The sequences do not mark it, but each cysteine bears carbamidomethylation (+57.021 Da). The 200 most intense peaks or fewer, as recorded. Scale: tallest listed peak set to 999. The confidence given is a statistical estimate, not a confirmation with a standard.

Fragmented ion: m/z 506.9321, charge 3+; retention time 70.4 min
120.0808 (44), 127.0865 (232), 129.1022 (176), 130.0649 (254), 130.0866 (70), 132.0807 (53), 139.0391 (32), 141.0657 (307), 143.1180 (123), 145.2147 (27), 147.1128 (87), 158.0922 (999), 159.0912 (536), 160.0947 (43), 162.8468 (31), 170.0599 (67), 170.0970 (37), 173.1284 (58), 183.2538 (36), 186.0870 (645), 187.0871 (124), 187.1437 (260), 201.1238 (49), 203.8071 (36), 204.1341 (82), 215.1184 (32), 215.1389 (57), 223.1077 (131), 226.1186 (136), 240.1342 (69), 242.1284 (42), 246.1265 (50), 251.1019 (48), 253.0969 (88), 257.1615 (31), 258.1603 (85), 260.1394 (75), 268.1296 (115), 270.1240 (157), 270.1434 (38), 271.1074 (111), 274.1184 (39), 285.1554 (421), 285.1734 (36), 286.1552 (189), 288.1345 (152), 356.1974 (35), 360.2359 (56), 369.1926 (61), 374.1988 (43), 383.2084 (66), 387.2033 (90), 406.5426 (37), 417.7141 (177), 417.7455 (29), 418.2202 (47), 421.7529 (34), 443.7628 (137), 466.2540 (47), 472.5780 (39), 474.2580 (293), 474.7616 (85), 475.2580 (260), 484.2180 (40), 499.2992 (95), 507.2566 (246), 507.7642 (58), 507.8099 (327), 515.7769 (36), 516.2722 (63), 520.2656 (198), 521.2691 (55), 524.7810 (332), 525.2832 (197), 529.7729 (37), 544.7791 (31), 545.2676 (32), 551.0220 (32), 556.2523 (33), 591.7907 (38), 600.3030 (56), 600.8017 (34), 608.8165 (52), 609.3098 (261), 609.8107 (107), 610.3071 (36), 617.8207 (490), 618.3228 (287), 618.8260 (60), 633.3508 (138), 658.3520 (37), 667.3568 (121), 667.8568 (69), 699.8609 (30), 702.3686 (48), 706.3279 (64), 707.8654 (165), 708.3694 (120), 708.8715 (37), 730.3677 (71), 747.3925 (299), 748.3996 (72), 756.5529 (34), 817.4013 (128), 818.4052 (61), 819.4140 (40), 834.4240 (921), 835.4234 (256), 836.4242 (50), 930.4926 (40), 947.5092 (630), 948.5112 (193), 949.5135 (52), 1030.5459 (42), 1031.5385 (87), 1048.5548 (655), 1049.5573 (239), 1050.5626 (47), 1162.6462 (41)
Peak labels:
129.1022	y(1)-H2O
130.0866	y(1)-NH3
147.1128	y(1)
158.0922	a(2)
159.0912	W immonium
160.0947	W immonium isotope
173.1284	int. LS-CO
186.0870	b(2)
187.1437	int. TL-CO
201.1238	int. LS
204.1341	y(2)
215.1389	int. TL
257.1615	a(3)
258.1603	int. VW-CO
260.1394	int. WT-CO
268.1296	b(3)-NH3
270.1240	int. WT-H2O
285.1554	b(3)
286.1552	int. VW
288.1345	int. WT
360.2359	y(3)
369.1926	int. VWT-H2O
374.1988	y(6)²⁺
387.2033	int. VWT
417.7141	y(7)²⁺
418.2202	y(7)²⁺ isotope
474.2580	y(8)²⁺
474.7616	y(8)²⁺ isotope
515.7769	y(9)-H2O²⁺
516.2722	y(9)-NH3²⁺
520.2656	y(4)
521.2691	y(4) isotope
524.7810	y(9)²⁺
525.2832	y(9)²⁺ isotope
608.8165	y(10)-H2O²⁺
609.3098	y(10)-NH3²⁺
609.8107	y(10)-NH3²⁺ isotope
610.3071	y(10)-NH3²⁺ 2nd isotope
617.8207	y(10)²⁺
618.3228	y(10)²⁺ isotope
618.8260	y(10)²⁺ 2nd isotope
633.3508	y(5)
658.3520	y(11)-H2O²⁺
667.3568	y(11)²⁺
667.8568	y(11)²⁺ isotope
730.3677	y(6)-NH3
747.3925	y(6)
748.3996	y(6) isotope
817.4013	y(7)-NH3
818.4052	y(7)-NH3 isotope
819.4140	y(7)-NH3 2nd isotope
834.4240	y(7)
835.4234	y(7) isotope
836.4242	y(7) 2nd isotope
947.5092	y(8)
948.5112	y(8) isotope
949.5135	y(8) 2nd isotope
1030.5459	y(9)-H2O
1031.5385	y(9)-NH3
1048.5548	y(9)
1049.5573	y(9) isotope
1050.5626	y(9) 2nd isotope
Candidates:
- NAVWTLSNLCRGK (99%)
Chemical formula: C65H107N21O19S | Precursor error: -1.8 ppm | Bonds covered: 11 of 12 | Protein match: Importin subunit alpha (LOC113500906, A0A7E5WB24) | Taxon: Trichoplusia ni | Neutral mass: 1517.774 Da

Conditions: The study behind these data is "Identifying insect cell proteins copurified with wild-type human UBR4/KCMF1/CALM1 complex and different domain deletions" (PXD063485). Taxonomy: Trichoplusia ni. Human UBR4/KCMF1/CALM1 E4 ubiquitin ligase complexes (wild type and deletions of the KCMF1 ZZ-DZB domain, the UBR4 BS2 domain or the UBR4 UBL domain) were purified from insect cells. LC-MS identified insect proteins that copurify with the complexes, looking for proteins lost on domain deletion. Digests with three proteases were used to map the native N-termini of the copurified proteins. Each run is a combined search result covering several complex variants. Experimental condition: strain: High Five cells; material: purified recombinant human UBR4/KCMF1/CALM1 complex with copurified insect proteins; extract: HisTrap affinity and size-exclusion purification. The protease here was trypsin. Fragmentation: HCD; instrument: Orbitrap Exploris 480.